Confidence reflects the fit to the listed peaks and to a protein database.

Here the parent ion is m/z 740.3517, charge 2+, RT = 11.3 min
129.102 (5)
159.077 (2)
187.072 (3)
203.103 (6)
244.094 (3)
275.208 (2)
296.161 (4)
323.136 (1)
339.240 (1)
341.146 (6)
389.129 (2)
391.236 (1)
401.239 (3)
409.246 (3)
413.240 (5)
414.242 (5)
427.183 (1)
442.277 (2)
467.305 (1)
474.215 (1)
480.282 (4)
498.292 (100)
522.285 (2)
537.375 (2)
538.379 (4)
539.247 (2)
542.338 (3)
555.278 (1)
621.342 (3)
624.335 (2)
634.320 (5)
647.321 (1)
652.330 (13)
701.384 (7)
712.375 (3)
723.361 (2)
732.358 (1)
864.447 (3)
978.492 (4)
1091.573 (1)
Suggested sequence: GESDLNYPDVDKK
Estimated probability: 90%
Other possibilities: none found
PTMs: none; Elemental formula: C63H98N16O25; Precursor mass error: -0.0 ppm; Matched intensity: 14%; Backbone bonds with an ion: 6 of 12; Specificity: one end was not made by the enzyme; Order not shown by the fragments: G1-E2, S3-D4, P8-D11
Annotated peaks:
  129.102 y1-H2O
  159.077 a2
  187.072 b2
  275.208 y2
  389.129 b4
  647.321 y11^2
  701.384 y6
  864.447 y7
  978.492 y8
  1091.573 y9

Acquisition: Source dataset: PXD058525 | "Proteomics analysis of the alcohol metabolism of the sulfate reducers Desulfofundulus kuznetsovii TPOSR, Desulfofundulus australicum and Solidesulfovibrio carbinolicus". Experimental condition: organism: Desulfofundulus kuznetsovii; strain: TPOSR; material: cells; genotype: wild type; treatment: electron donor: lactate (control); dose: 20 mM; time: mid-exponential phase; setting: 55 °C. Digestion protease: trypsin. Recorded with HCD fragmentation (instrument: Orbitrap Exploris 480).